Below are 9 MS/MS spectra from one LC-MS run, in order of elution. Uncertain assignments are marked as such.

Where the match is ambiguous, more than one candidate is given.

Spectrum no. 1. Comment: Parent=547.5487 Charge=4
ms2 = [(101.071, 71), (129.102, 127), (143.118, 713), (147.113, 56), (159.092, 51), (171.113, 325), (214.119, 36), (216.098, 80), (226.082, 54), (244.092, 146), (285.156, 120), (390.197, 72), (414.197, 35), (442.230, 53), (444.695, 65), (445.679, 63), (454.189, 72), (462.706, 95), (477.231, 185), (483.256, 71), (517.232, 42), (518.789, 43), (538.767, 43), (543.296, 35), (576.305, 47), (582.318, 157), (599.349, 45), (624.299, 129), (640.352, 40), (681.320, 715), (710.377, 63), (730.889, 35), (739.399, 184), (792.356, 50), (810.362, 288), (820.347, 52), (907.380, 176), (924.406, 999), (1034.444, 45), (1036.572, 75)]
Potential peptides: {"KPAEGVQPTKDPNGWGLHKK": 0.90}
What each peak is:
m/z 101.071: immonium Q
m/z 129.102: y1-H2O
m/z 147.113: y1
m/z 159.092: immonium W
m/z 483.256: b5
m/z 518.789: b10 2+
m/z 543.296: parent-NH3 4+
m/z 576.305: b11 2+
m/z 582.318: b6
m/z 640.352: y11 2+
m/z 710.377: b7
m/z 730.889: y13-NH3 2+
m/z 739.399: y13 2+
m/z 1036.572: b10
Probably mixed in: AVNEGFSGGEK, charge 2, m/z 547.76; its peaks: b2 171.113, b3 285.156, y4 390.197, b4 414.197, y5 477.231, y6 624.299, y7 681.320, y8 810.362, y9 924.406

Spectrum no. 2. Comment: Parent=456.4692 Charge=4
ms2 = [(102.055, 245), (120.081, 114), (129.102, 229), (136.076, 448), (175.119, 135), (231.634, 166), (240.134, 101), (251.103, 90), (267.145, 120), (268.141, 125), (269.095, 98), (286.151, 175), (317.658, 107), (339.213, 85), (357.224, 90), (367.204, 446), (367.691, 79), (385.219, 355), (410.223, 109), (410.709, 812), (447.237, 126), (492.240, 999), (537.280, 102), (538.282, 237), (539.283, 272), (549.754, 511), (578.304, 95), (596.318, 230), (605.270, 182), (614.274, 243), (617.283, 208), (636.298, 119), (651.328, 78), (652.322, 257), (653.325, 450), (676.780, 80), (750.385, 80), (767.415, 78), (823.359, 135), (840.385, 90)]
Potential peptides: {"ERVPNEDYSVGDRMR": 0.99}
What each peak is:
m/z 102.055: a1
m/z 136.076: immonium Y
m/z 175.119: y1
m/z 231.634: y3 2+
m/z 251.103: internal-YS
m/z 268.141: b2-H2O
m/z 286.151: b2
m/z 317.658: y5 2+
m/z 357.224: a3
m/z 385.219: b3
m/z 410.709: y7 2+
m/z 492.240: y8 2+
m/z 549.754: y9 2+
m/z 578.304: b5-H2O
m/z 596.318: b5
m/z 605.270: y10-H2O 2+
m/z 614.274: y10 2+
m/z 617.283: y5-NH3
m/z 823.359: b7-NH3
m/z 840.385: b7

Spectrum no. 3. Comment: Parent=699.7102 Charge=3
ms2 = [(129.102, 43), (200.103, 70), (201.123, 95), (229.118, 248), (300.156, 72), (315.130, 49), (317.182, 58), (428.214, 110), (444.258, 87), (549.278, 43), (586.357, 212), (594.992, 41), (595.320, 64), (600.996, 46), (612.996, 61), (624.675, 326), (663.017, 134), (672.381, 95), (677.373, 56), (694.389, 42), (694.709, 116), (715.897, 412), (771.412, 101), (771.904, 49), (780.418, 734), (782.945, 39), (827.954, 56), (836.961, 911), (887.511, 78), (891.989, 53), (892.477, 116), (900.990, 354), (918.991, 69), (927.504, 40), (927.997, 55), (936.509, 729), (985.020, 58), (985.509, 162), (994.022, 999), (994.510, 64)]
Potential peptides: {"ADMSKLDKTGLKDHLAPTR": 0.60}
What each peak is:
m/z 444.258: y4
m/z 677.373: y6-NH3
m/z 694.389: y6
m/z 782.945: y14 2+

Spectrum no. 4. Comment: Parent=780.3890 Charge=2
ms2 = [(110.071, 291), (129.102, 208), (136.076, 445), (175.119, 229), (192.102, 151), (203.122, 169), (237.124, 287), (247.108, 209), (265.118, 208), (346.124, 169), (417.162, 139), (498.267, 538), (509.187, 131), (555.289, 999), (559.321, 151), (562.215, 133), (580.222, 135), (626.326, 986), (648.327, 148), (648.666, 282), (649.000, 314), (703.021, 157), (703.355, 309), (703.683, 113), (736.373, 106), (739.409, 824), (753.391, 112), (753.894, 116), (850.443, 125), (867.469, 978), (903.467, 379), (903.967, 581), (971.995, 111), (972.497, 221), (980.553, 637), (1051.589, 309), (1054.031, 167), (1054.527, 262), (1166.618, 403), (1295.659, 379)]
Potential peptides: {"YTEDALQLAGPPER": 0.99}
What each peak is:
m/z 136.076: immonium Y
m/z 175.119: y1
m/z 237.124: a2
m/z 247.108: b2-H2O
m/z 265.118: b2
m/z 346.124: internal-TED
m/z 417.162: internal-TEDA
m/z 498.267: y4
m/z 509.187: b4
m/z 555.289: y5
m/z 562.215: b5-H2O
m/z 580.222: b5
m/z 626.326: y6
m/z 648.327: y12 2+
m/z 739.409: y7
m/z 850.443: y8-NH3
m/z 867.469: y8
m/z 980.553: y9
m/z 1051.589: y10
m/z 1166.618: y11
m/z 1295.659: y12

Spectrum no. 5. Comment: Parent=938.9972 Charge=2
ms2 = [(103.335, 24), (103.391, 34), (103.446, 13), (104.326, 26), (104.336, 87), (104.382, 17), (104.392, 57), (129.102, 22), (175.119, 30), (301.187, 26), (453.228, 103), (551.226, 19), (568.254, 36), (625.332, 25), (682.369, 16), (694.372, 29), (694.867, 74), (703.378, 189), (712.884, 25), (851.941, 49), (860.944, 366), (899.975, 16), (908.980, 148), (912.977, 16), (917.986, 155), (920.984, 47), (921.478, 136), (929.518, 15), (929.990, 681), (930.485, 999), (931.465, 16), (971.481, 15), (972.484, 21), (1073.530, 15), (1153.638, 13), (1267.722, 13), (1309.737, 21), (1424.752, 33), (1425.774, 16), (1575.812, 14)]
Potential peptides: {"GISVDNIARLNRDFMR": 0.90}
What each peak is:
m/z 175.119: y1
m/z 453.228: y3
m/z 551.226: y4-NH3
m/z 568.254: y4
m/z 694.372: y11-H2O 2+
m/z 694.867: y11-NH3 2+
m/z 703.378: y11 2+
m/z 712.884: b13 2+
m/z 851.941: b15 2+
m/z 929.990: parent-H2O 2+
m/z 930.485: parent-NH3 2+
m/z 1153.638: b11
m/z 1309.737: b12
m/z 1424.752: b13

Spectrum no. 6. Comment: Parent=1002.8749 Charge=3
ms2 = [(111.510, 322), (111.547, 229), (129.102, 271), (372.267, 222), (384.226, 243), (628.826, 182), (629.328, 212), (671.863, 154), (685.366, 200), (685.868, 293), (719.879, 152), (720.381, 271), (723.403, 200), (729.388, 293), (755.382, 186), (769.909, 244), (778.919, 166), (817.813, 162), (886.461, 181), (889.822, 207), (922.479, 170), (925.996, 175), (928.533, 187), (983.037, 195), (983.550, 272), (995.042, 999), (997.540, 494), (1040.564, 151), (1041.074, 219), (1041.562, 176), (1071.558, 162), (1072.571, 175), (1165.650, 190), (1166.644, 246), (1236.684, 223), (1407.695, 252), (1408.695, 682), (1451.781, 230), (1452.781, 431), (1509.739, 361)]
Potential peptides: {"KMRDVAQEIQGLSVSQATDILSYTPKK": 0.90}
What each peak is:
m/z 129.102: y1-H2O
m/z 372.267: y3
m/z 628.826: b11 2+
m/z 629.328: b11 2+ M+1
m/z 685.366: b12 2+
m/z 685.868: b12 2+ M+1
m/z 719.879: b13-H2O 2+
m/z 723.403: y6
m/z 769.909: b14-NH3 2+
m/z 1071.558: b9
m/z 1072.571: b9 M+1
m/z 1165.650: y10
m/z 1166.644: y10 M+1
m/z 1236.684: y11
m/z 1451.781: y13

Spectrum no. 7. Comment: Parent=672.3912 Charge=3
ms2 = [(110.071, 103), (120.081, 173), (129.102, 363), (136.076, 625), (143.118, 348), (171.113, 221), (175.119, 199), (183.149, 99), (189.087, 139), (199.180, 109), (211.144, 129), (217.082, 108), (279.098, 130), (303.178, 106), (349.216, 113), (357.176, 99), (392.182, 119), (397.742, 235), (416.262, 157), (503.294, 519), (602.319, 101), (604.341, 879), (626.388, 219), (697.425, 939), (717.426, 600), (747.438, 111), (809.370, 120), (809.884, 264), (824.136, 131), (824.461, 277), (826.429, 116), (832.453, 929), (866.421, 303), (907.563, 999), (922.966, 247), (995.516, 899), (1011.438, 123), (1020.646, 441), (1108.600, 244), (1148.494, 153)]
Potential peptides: {"KPVTTVAPLLYDLTSLQR": 0.99}
What each peak is:
m/z 136.076: immonium Y
m/z 143.118: internal-VA-CO
m/z 171.113: internal-VA
m/z 175.119: y1
m/z 183.149: internal-PL-CO
m/z 189.087: internal-TS
m/z 211.144: internal-PL
m/z 279.098: internal-YD
m/z 303.178: y2
m/z 349.216: b7 2+
m/z 392.182: internal-LYD
m/z 397.742: b8 2+
m/z 416.262: y3
m/z 503.294: y4
m/z 602.319: internal-PLLYD
m/z 604.341: y5
m/z 626.388: b6
m/z 697.425: b7
m/z 717.426: y6
m/z 832.453: y7
m/z 907.563: b9
m/z 995.516: y8
m/z 1020.646: b10
m/z 1108.600: y9

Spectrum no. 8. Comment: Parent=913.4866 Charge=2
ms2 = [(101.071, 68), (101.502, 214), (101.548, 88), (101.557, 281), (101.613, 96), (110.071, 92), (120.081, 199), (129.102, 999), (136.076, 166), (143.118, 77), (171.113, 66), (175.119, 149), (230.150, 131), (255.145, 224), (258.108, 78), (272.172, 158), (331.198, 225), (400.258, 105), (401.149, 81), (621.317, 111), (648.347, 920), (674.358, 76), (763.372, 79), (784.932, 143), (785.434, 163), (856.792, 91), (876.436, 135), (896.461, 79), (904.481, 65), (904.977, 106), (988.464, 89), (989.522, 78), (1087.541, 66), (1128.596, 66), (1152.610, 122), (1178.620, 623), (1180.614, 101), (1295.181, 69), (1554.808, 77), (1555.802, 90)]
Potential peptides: {"GAELFRYLLDGYGVPR": 0.90}
What each peak is:
m/z 101.071: a2
m/z 120.081: immonium F
m/z 136.076: immonium Y
m/z 175.119: y1
m/z 255.145: y2-NH3
m/z 258.108: b3
m/z 272.172: y2
m/z 648.347: y6
m/z 674.358: b6
m/z 763.372: y7
m/z 784.932: y13 2+
m/z 785.434: y13 2+ M+1
m/z 904.481: parent-H2O 2+
m/z 904.977: parent-NH3 2+
m/z 1152.610: y10
m/z 1178.620: b10
m/z 1554.808: b14
m/z 1555.802: b14 M+1

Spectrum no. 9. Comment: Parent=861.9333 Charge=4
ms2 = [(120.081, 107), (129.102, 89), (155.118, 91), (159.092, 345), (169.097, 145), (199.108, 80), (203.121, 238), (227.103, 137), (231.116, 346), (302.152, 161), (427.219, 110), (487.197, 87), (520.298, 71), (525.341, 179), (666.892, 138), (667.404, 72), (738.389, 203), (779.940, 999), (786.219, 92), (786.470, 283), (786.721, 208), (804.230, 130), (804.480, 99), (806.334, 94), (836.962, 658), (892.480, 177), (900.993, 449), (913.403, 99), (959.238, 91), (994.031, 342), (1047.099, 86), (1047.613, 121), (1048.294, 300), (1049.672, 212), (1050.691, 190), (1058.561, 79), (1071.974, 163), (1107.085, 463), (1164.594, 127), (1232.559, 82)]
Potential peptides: {"FTAPASQCPTIDPEWQNPEGVSLSAILFGGRR": 0.90}
What each peak is:
m/z 120.081: immonium F
m/z 159.092: immonium W
m/z 169.097: internal-AP
m/z 199.108: internal-PT
m/z 227.103: internal-PE
m/z 231.116: b2-H2O
m/z 302.152: b3-H2O
m/z 427.219: internal-PTID
m/z 487.197: internal-PASQC
m/z 520.298: y15 3+
m/z 666.892: y13 2+
m/z 738.389: y20 3+
m/z 779.940: y15 2+
m/z 836.962: y16 2+
m/z 892.480: y17-NH3 2+
m/z 900.993: y17 2+
m/z 994.031: y18 2+
m/z 1058.561: y19 2+
m/z 1107.085: y20 2+
m/z 1164.594: y21 2+
m/z 1232.559: b12

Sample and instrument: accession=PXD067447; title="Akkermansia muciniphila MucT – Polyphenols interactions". Taxonomy: Akkermansia muciniphila ATCC BAA-835. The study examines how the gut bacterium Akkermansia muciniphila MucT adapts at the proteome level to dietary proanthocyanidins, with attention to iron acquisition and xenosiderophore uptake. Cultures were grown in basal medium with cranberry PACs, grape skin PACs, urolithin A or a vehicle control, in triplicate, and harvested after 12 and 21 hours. Experimental condition: strain: MucT (ATCC BAA-835); material: cells; medium: basal medium; treatment: vehicle control; time: 21 h. The proteins underwent trypsin digestion. MS instrument: Orbitrap Exploris 480 | fragmentation: HCD.